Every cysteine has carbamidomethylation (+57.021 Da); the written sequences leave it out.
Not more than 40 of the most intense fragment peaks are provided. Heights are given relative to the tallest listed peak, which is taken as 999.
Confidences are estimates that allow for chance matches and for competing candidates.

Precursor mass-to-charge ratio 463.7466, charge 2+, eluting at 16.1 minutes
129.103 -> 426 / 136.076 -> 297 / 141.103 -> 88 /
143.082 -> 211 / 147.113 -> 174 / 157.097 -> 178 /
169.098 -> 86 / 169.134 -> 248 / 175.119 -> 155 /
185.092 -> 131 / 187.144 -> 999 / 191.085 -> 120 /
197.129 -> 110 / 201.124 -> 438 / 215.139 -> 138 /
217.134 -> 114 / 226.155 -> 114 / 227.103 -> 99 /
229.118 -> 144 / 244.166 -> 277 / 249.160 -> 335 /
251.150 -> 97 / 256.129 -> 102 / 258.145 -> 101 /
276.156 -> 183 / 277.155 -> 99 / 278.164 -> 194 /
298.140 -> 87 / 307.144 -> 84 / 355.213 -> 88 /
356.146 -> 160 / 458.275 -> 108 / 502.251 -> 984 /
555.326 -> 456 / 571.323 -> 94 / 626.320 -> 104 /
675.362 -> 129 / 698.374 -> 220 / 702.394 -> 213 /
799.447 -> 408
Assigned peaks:
y1: 147.11
y2: 276.16
y4: 502.25
y6: 698.37
b2: 229.12
y1-H2O: 129.10
y2-H2O: 258.15
a2: 201.12
PEE internal: 356.15
Possible peptides:
1. VEPVPEEK - 98%
Mods: none
Molecular formula: C41H67N9O15
Bond coverage: 4 of 7
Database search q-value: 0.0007
Precursor neutral mass: 925.479 Da
Order taken from the database: V1-E2, P3-V4, P5-E6

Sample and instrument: Sampled organism(s): Moorella thermoacetica ATCC 39073. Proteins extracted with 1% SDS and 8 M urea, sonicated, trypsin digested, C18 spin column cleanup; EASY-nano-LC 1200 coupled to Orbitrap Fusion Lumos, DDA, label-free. Recorded for this sample: strain: ATCC 39073. Peptides were generated by digestion with trypsin. Instrument: Orbitrap Fusion Lumos, HCD.